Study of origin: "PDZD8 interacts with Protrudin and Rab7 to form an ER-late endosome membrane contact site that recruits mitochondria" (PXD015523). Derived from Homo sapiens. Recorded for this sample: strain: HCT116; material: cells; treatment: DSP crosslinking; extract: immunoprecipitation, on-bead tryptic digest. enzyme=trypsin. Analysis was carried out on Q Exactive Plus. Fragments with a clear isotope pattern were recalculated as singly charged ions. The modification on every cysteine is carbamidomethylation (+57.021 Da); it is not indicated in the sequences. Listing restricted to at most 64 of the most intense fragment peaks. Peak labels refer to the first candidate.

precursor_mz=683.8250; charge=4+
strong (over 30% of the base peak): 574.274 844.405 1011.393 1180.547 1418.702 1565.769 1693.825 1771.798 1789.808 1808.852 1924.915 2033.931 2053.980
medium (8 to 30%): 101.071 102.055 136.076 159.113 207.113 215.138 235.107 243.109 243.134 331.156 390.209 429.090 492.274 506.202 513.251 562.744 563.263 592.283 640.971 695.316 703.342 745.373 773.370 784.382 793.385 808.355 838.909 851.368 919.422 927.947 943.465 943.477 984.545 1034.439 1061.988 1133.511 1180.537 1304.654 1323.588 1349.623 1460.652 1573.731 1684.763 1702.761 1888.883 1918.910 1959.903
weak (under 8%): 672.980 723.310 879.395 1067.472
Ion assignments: 390.209 [y4]; 592.283 [y5 +W(ox)]; 808.355 [y7 +ES]; 879.395 [y8 +A]; 1067.472 [y10 +TS]; 695.316 [y13^2 +GHQ]; 1460.652 [y14 +A]; 1573.731 [y15 +L]; 1702.761 [y16 +E]; 1789.808 [y17 +S]; 1888.883 [y18 +V]; 1959.903 [y19 +A]; 1061.988 [y20^2 +Y]; 513.251 [b4]; 773.370 [b6 +PY]; 844.405 [b7 +A]; 943.477 [b8 +V]; 1924.915 [b18]; 2053.980 [b19 +E]; 574.274 [y5-H2O]; 331.156 [y6-H2O^2]; 1684.763 [y16-H2O]; 1771.798 [y17-H2O]; 745.373 [a6]; 207.113 [internal YA-CO]; 215.138 [internal EL-CO]; 235.107 [internal YA]; 243.134 [internal EL]; 101.071 [Imm-Q]; 102.055 [Imm-E]; 136.076 [Imm-Y]
Possible peptides:
1) NNRQPYAVSELAGHQTSAESW(ox)GTGR - fairly confident, 90%
Chemical formula: C114H174N38O41; Theoretical neutral mass: 2731.2699 Da; Mass error: +0.4 ppm; Share of listed intensity explained: 52%; Bond coverage: 15 of 24; Protein: Large ribosomal subunit protein uL4 (RPL4, P36578); Species: Homo sapiens; Neutral mass: 2731.271 Da